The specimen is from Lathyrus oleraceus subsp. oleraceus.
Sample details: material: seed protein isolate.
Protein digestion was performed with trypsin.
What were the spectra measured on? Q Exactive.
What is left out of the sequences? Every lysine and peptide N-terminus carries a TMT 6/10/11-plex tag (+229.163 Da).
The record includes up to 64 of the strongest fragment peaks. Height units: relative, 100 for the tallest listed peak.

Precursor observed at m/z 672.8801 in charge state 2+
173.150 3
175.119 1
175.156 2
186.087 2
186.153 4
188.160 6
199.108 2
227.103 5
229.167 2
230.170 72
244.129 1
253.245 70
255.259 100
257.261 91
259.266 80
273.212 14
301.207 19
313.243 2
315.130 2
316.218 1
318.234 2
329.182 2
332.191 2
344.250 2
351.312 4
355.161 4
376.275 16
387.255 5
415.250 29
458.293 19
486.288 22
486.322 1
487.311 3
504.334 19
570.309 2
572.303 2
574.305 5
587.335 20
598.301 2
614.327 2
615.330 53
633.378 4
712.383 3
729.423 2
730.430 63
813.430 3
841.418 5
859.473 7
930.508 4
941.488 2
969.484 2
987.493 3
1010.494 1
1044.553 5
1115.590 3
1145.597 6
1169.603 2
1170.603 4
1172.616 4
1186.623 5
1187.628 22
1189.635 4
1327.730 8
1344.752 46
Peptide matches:
* ANAEPEQK (near certain)
Mods: only the fixed ones
Error: +0.4 ppm
Share of listed intensity explained: 49%
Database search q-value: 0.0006
Protein: Convicilin (cvc, Q9M3X6)
Protein positions: 587-594
Peptide ends: one end was not made by the enzyme
Order not shown by the fragments: none
Fragment assignments: 230.170 intact tag; 730.430 y4; 615.330 b4; 1344.752 parent; 415.250 b2; 486.288 b3; 587.335 a4; 301.207 b1; 504.334 y2; 458.293 a3; 376.275 y1; 273.212 a1; 859.473 y5; 387.255 a2; 841.418 b6; 1044.553 y7; 633.378 y3; 355.161 internal PEQ; 930.508 y6; 487.311 y2-17; 813.430 a6; 712.383 b5; 969.484 b7; 598.301 b4-17; 941.488 a7; 315.130 internal NAE; 486.322 y2-18